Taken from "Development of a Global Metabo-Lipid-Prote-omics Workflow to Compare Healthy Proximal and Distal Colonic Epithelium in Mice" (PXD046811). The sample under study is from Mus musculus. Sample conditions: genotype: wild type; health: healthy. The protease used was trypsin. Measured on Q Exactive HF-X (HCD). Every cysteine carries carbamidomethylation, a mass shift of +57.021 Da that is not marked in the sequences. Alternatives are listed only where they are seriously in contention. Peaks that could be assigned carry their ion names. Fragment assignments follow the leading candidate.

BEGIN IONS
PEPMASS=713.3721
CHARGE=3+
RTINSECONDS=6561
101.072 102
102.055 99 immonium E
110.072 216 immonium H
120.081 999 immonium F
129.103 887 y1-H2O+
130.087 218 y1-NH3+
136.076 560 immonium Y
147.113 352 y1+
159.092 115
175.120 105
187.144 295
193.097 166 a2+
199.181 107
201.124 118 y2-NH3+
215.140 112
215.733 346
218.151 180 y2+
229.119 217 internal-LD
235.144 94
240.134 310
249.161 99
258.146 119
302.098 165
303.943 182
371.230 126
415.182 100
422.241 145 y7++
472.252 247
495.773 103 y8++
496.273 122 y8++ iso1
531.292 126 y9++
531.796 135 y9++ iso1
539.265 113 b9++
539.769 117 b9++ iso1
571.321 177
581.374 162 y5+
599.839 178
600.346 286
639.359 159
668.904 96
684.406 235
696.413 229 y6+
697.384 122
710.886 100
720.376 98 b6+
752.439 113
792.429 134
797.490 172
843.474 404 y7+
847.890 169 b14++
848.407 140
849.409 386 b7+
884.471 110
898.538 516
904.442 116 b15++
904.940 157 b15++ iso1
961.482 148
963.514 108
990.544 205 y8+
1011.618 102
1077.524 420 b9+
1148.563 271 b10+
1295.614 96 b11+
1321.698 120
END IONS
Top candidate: GYIRETELDAFFDHLLAK - 99%
Modified residues: none | Intensity explained: 57% | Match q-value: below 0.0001 | Protein's organism: Mus musculus | Stretches of unproven order: G1-T6, L8-D9